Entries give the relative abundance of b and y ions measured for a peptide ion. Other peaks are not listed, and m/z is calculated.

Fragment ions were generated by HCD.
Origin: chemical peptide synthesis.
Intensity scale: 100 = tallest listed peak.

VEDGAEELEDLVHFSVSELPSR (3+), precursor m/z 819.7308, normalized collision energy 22
• 175.119   2 y1
• 229.118   54 b2
• 344.145   13 b3
• 359.204   8 y3
• 401.167   4 b4
• 472.204   14 b5
• 472.288   6 y4
• 579.799   9 y10++
• 601.246   9 b6
• 629.333   3 y11++
• 685.875   7 y12++
• 688.362   12 y6
• 718.831   4 b13++
• 730.289   5 b7
• 743.388   11 y13++
• 787.431   6 y7
• 792.365   4 b14++
• 807.910   23 y14++
• 835.881   6 b15++
• 843.373   5 b8
• 864.452   28 y15++
• 874.463   6 y8
• 885.415   4 b16++
• 928.973   35 y16++
• 972.416   2 b9
• 993.494   52 y17++
• 1021.531   5 y9
• 1029.013   13 y18++
• 1049.994   5 b19++
• 1057.524   26 y19++
• 1115.037   100 y20++
• 1179.558   11 y21++
• 1299.595   3 b12

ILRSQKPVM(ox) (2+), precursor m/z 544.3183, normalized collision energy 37
• 166.053   74 y1
• 265.122   5 y2
• 362.174   22 y3
• 363.735   4 b6++
• 383.277   7 b3
• 412.261   30 b7++
• 461.795   17 b8++
• 487.776   4 y8++
• 490.269   5 y4
• 598.367   17 b5
• 726.462   100 b6
• 922.583   8 b8

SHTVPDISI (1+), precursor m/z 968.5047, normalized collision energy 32
• 219.134   4 y2
• 225.098   91 b2
• 326.146   100 b3
• 332.218   5 y3
• 425.214   49 b4
• 544.298   58 y5
• 637.294   13 b6
• 643.366   12 y6
• 750.378   9 b7
• 837.410   4 b8
• 881.473   4 y8

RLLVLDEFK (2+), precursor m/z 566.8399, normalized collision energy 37
• 147.113   42 y1
• 270.192   2 b2
• 294.181   31 y2
• 298.218   1 b5++
• 355.732   1 b6++
• 383.277   6 b3
• 423.224   7 y3
• 482.345   20 b4
• 493.787   1 b8++
• 538.251   3 y4
• 595.429   13 b5
• 651.335   2 y5
• 710.456   100 b6
• 750.403   1 y6
• 839.499   63 b7
• 863.487   1 y7
• 976.571   1 y8
• 986.567   10 b8

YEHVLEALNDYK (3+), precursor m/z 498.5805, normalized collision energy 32
• 147.113   21 y1
• 215.590   1 b3++
• 265.124   6 b4++
• 270.127   1 y4++
• 293.113   3 b2
• 310.176   100 y2
• 321.666   3 b5++
• 326.669   7 y5++
• 386.187   10 b6++
• 421.706   5 b7++
• 425.203   27 y3
• 430.172   90 b3
• 529.241   61 b4
• 539.246   98 y4
• 601.314   2 y10++
• 642.325   28 b5
• 652.330   46 y5
• 665.836   1 y11++
• 723.367   39 y6
• 771.367   27 b6
• 842.404   31 b7
• 852.410   14 y7
• 955.488   1 b8
• 965.494   5 y8
• 1064.562   2 y9
• 1184.558   1 b10

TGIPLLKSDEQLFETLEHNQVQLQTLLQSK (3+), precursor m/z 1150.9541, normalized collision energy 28
• 147.113   28 y1
• 159.076   21 b2
• 234.145   100 y2
• 272.160   54 b3
• 362.203   93 y3
• 369.213   54 b4
• 475.287   99 y4
• 482.297   89 b5
• 588.372   50 y5
• 595.381   58 b6
• 648.364   9 b12++
• 689.419   71 y6
• 723.476   9 b7
• 768.928   59 y13++
• 810.508   13 b8
• 817.478   46 y7
• 925.535   20 b9
• 930.562   43 y8
• 940.515   20 y16++
• 1005.037   15 y17++
• 1026.536   18 b18++
• 1054.578   12 b10
• 1058.620   59 y9
• 1083.557   19 b19++
• 1135.113   19 y19++
• 1147.587   30 b20++
• 1157.689   48 y10
• 1182.636   32 b11
• 1197.121   19 b21++
• 1199.142   13 y20++
• 1261.150   32 b22++
• 1263.664   16 y21++
• 1317.692   21 b23++
• 1321.177   14 y22++
• 1364.693   47 y23++
• 1381.722   11 b24++
• 1399.790   54 y12
• 1428.740   39 y24++
• 1442.789   10 b13
• 1485.283   14 y25++
• 1488.787   8 b26++
• 1536.849   30 y13
• 1590.351   18 y27++
• 1665.892   12 y14
• 1915.006   14 b17

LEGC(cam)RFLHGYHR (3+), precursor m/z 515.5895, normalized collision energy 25
• 175.119   18 y1
• 243.134   18 b2
• 266.635   2 y4++
• 300.155   1 b3
• 312.178   2 y2
• 335.164   23 y5++
• 382.181   1 b6++
• 438.723   3 b7++
• 475.241   4 y3
• 507.253   29 b8++
• 532.263   42 y4
• 535.764   7 b9++
• 543.291   2 y8++
• 617.295   3 b10++
• 623.307   3 y9++
• 651.817   100 y10++
• 669.322   14 y5
• 685.825   13 b11++
• 716.339   58 y11++
• 763.356   3 b6
• 876.440   13 b7
• 1013.499   1 b8

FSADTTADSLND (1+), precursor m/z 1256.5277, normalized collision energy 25
• 248.088   19 y2
• 361.172   8 y3
• 421.172   29 b4
• 448.204   6 y4
• 522.219   29 b5
• 563.231   9 y5
• 623.267   28 b6
• 634.268   29 y6
• 694.304   56 b7
• 735.316   37 y7
• 809.331   100 b8
• 836.363   18 y8
• 896.363   63 b9
• 1009.447   55 b10
• 1022.427   12 y10
• 1123.490   42 b11

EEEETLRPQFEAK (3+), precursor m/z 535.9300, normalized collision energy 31
• 147.113   45 y1
• 218.150   41 y2
• 259.092   22 b2
• 347.193   4 y3
• 360.190   5 y6++
• 438.240   48 y7++
• 494.261   10 y4
• 494.782   48 y8++
• 545.306   100 y9++
• 609.828   66 y10++
• 674.349   65 y11++
• 719.372   29 y6
• 738.870   11 y12++